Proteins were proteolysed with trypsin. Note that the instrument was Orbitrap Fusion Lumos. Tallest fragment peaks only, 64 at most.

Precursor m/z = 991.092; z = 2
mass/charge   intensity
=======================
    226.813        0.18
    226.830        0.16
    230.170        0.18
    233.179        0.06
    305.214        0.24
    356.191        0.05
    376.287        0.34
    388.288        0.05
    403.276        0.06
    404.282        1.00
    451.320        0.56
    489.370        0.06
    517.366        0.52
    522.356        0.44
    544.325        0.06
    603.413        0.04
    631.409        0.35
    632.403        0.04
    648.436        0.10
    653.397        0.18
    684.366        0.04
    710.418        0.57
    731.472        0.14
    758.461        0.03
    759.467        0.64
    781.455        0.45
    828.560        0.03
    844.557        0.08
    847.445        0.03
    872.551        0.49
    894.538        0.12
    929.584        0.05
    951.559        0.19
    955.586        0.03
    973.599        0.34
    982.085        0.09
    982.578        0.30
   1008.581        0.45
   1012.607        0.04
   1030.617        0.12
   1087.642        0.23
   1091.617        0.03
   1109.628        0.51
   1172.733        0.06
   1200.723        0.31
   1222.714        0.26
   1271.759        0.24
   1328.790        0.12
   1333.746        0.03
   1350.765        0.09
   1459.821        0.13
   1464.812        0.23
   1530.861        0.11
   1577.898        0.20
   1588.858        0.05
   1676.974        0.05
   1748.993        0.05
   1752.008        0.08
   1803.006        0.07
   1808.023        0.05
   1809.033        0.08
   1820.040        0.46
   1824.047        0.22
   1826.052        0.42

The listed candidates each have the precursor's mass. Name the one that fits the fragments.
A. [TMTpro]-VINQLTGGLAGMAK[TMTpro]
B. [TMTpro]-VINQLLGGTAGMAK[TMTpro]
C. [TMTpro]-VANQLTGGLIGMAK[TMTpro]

Final answer: A, [TMTpro]-VINQLTGGLAGMAK[TMTpro].

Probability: 0.99
Identified fragments: 404.28 = b1, 759.47 = b4, 710.42 = y4, 451.32 = y1, 517.37 = b2, 1109.63 = y9, 872.55 = b5, 781.46 = y5, 1008.58 = y8, 522.36 = y2, 631.41 = b3, 973.60 = b6, 376.29 = a1, 1200.72 = b9, 982.58 = parent-NH3^2, 1222.71 = y10, 305.21 = intact tag, 1271.76 = b10, 1464.81 = y12, 1087.64 = b8, 1577.90 = y13, 951.56 = y7, 653.40 = y3, 731.47 = a4, 1459.82 = b12, 1030.62 = b7, 894.54 = y6, 1328.79 = b11, 1530.86 = b13, 1350.77 = y11, 982.09 = parent-H2O^2, 844.56 = a5, 1172.73 = a9, 489.37 = a2, 356.19 = INQ internal, 603.41 = a3, 1012.61 = b7-H2O, 1091.62 = y9-H2O, 955.59 = b6-H2O, 1333.75 = y11-NH3